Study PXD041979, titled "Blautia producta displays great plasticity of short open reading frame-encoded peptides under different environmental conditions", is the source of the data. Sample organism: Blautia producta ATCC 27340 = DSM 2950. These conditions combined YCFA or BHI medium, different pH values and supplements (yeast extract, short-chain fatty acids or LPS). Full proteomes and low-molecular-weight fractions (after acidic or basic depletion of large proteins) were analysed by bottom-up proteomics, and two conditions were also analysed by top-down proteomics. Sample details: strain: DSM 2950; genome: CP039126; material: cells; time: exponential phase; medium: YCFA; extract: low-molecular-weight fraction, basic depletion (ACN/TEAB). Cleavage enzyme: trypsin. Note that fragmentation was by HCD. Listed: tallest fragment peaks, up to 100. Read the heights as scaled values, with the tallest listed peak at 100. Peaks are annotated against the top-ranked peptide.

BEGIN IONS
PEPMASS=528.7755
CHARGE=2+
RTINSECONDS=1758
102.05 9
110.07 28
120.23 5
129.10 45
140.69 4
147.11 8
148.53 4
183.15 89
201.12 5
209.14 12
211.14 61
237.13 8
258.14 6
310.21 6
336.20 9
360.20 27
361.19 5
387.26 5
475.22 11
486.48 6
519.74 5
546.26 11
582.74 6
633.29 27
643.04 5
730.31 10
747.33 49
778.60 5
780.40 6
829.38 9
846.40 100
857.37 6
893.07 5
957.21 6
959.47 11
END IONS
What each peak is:
y4+	360.20
y5+ +D	475.22
y6+ +A	546.26
y7+ +S	633.29
y8+ +N	747.33
y9+ +V	846.40
b2+ +PI	211.14
b3+ +V	310.21
y8-NH3+	730.31
y9-NH3+	829.38
a2+	183.15
Match: PIVNSADAGGR (prob. 99%)
Chemical formula: C43H73N15O16 | Monoisotopic mass: 1055.5360 Da | Mass error: +0.4 ppm | Matched intensity: 65% | Bond coverage: 6 of 10 | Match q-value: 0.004 | Protein match: Dihydropteroate synthase (GXM18_01145, A0ABX6J5X4) | Taxon: Blautia producta | Neutral mass: 1055.536 Da | Order not shown by the fragments: P1-I2, A8-R11